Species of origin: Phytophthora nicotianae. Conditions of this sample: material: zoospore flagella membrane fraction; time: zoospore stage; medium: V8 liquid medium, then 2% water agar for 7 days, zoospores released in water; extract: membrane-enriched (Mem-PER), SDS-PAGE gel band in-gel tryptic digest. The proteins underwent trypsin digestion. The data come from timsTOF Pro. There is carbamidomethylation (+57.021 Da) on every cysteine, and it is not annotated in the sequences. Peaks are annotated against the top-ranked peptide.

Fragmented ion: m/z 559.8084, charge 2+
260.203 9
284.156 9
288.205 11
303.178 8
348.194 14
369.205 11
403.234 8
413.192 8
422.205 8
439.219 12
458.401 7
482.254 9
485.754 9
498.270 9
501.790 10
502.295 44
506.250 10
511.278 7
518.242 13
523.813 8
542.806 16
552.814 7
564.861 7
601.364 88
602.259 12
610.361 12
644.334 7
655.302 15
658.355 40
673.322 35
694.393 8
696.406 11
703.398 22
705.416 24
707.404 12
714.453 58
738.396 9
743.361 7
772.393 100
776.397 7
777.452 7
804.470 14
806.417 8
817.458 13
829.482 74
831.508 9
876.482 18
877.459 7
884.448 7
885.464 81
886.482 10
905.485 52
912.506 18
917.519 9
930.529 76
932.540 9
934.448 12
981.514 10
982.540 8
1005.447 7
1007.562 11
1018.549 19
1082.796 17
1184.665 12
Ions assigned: y2 +LR at 288.205; y3 +D at 403.234; y4 +V at 502.295; y5 +V at 601.364; y6 +L at 714.453; y7 +D at 829.482; y8 +T at 930.529; b5 at 518.242; y8-H2O at 912.506
Sequence: TSTDLVVDLR
Conf.: very high, 99%
PTMs: none | Chemical formula: C47H83N13O18 | Calculated mass: 1117.5979 Da | Error: +3.9 ppm | Measured neutral mass: 1117.602 Da | Residues the ladder does not order: T1-S2, L9-R10